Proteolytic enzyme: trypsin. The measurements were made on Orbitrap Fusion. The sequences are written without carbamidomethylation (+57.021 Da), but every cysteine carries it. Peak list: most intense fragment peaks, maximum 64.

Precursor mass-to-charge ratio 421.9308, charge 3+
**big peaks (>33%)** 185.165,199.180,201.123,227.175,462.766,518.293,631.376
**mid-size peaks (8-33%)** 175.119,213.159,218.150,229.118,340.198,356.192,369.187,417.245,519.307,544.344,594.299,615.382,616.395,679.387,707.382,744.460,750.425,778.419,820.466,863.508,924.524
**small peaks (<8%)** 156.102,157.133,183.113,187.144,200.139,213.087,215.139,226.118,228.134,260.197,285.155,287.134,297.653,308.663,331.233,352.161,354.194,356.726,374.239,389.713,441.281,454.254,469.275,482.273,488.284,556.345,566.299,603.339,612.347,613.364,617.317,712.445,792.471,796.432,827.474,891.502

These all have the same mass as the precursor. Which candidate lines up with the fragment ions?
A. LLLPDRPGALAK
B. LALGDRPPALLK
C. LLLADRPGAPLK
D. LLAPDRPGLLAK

A
Matched b and y ions: 10 for A, 4 for B, 5 for C and 5 for D.

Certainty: 99%
Explained peaks: a2 (199.180), y2-NH3 (201.123), y9++ (462.766), b2 (227.175), y10++ (519.307), y9 (924.524), y2 (218.150), internal PDRPGA (594.299), internal PDR (369.187), y2-H2O (200.139), y7++ (356.726), y8 (827.474), y7 (712.445), y6 (556.345), y9-NH3++ (454.254), y3 (331.233), internal LPDR (482.273), internal PGA (226.118), internal PD (213.087)
Looks chimeric with: VLITLER (2+), giving y1 (175.119), b2 (213.159), y3 (417.245), y4 (518.293), y5 (631.376), y6 (744.460)